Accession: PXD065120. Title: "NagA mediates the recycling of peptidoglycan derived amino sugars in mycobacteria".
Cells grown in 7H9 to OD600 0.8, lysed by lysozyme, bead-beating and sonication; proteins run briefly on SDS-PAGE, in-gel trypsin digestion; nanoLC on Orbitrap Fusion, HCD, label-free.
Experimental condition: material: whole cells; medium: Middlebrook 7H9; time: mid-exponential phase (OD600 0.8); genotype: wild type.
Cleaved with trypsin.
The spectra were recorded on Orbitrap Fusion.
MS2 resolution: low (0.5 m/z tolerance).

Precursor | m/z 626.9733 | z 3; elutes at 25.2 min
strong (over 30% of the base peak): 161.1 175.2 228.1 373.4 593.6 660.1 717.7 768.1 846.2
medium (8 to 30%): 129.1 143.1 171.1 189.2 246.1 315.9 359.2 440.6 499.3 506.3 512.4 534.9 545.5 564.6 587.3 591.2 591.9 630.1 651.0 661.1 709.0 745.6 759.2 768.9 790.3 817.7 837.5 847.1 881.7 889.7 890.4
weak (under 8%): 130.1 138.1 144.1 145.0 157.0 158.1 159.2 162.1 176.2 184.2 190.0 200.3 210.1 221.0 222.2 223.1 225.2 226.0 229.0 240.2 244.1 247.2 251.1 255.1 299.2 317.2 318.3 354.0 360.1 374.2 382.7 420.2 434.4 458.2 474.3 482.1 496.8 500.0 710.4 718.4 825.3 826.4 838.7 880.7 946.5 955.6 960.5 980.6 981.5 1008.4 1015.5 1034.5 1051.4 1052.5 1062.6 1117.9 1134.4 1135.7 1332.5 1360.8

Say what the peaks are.
158.1	y1-NH3
161.1	a2
171.1	b2-H2O
175.2	y1
189.2	b2
228.1	b3-H2O
246.1	b3
315.9	y5++
359.2	y3
360.1	y3 13C
373.4	y6++
440.6	y11+++
474.3	y4
499.3	y8++
512.4	y13+++
534.9	y9++
545.5	y14+++
564.6	y15+++
591.2	y10++
593.6	y16+++
651.0	y11-H2O++
660.1	y11++
717.7	y12++
745.6	y6
768.1	y13++
817.7	y14++
846.2	y15++
889.7	y16++
1134.4	b11

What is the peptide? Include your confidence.
TSGVTDHLAHDDRDALR
Assignment confidence: 0.99

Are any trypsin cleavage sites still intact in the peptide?
Missed after R13; count 1.

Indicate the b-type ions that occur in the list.
b2, b3 and b11.